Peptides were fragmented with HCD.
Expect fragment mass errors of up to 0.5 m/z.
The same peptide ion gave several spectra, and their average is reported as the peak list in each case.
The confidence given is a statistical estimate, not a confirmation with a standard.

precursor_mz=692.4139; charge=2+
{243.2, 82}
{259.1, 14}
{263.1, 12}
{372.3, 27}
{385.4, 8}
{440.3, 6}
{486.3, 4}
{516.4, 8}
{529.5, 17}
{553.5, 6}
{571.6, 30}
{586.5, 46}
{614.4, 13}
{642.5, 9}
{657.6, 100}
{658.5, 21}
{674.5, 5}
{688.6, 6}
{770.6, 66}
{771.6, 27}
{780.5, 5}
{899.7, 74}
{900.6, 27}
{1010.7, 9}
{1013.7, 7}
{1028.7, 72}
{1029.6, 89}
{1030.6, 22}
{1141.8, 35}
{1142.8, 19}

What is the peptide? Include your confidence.
ELLEEIAAIVRK, probability 99%

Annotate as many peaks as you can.
243.2	b2
385.4	y3-NH3
571.6	y10++
586.5	y5
614.4	b5
657.6	y6
658.5	y6 13C
770.6	y7
771.6	y7 13C
780.5	b7-H2O
899.7	y8
900.6	y8 13C
1010.7	y9-H2O
1028.7	y9
1141.8	y10
1142.8	y10 13C